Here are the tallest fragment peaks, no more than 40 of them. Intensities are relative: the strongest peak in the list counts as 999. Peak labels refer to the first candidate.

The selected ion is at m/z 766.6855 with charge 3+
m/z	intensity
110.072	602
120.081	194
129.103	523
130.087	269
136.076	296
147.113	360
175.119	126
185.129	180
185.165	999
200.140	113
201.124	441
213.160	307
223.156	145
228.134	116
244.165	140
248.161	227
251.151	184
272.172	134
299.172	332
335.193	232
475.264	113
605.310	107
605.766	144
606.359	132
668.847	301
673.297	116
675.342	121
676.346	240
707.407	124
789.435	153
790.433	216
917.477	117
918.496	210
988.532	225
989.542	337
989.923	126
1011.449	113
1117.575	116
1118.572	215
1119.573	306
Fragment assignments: y1 = 147.11; y2 = 248.16; y3 = 335.19; b2 = 213.16; b11++ = 605.77; y1-H2O = 129.10; y1-NH3 = 130.09; y8-CH4SO = 790.43; a2 = 185.17; imm H = 110.07; imm F = 120.08; imm Y = 136.08
Suggested sequence: VLGTFGYHAPEYAM[Oxidation]TGTLSTK, carrying a calcium ion in place of two protons (+37.947 Da) at an undetermined site
Est. probability: 0.40

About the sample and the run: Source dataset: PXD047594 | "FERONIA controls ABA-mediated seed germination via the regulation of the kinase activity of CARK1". The sample was taken from Arabidopsis thaliana. Sample details: material: immunoprecipitated protein; extract: immunoprecipitation, tryptic digest. The peptides come from proteins digested with trypsin. Mass spectrometer: Q Exactive HF. Fragmentation method: HCD.